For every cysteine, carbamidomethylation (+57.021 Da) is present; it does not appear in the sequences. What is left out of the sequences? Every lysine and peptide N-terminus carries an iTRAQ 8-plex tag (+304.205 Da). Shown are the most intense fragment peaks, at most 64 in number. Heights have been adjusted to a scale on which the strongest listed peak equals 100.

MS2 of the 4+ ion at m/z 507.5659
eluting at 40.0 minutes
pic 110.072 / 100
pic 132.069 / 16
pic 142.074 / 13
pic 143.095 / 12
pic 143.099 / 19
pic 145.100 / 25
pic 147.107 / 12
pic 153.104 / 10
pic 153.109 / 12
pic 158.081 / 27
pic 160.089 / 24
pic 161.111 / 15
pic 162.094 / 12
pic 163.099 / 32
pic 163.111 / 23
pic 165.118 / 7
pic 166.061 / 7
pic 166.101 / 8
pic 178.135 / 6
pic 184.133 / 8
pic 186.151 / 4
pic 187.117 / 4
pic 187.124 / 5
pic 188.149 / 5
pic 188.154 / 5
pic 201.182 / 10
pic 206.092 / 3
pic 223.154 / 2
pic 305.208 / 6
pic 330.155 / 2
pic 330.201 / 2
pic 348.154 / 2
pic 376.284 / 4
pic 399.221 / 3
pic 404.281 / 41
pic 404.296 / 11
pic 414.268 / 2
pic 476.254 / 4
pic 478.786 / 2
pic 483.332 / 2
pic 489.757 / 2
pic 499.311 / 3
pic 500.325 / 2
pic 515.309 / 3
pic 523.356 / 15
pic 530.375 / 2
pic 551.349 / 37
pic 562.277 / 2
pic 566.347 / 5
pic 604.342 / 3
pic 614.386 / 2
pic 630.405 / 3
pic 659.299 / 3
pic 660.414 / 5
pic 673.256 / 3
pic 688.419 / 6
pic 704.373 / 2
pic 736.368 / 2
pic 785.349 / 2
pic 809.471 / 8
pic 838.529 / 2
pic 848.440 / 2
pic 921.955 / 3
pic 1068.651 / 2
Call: VFHILDKDK, probability 95%
Precursor mass error: +0.1 ppm; Intensity explained: 34%; Bond coverage: 5 of 8; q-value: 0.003; Organism: Mus musculus; Precursor neutral mass: 2026.234 Da; Order not shown by the fragments: I4-D6, D8-K9
Ions assigned: immonium H at 110.072 | a1 at 376.284 | b1 at 404.281 | b6²⁺ at 515.309 | a2 at 523.356 | b2 at 551.349 | y2 at 566.347 | a3 at 660.414 | b3 at 688.419

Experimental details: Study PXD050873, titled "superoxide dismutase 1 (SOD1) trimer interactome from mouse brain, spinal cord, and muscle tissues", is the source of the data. Material from Mus musculus was analysed. Sample details: genotype: wild type; material: skeletal muscle; extract: bead-bound proteins from SOD1 pull-down. Proteins were cut into peptides with trypsin. Data were collected on 5800 TOF/TOF.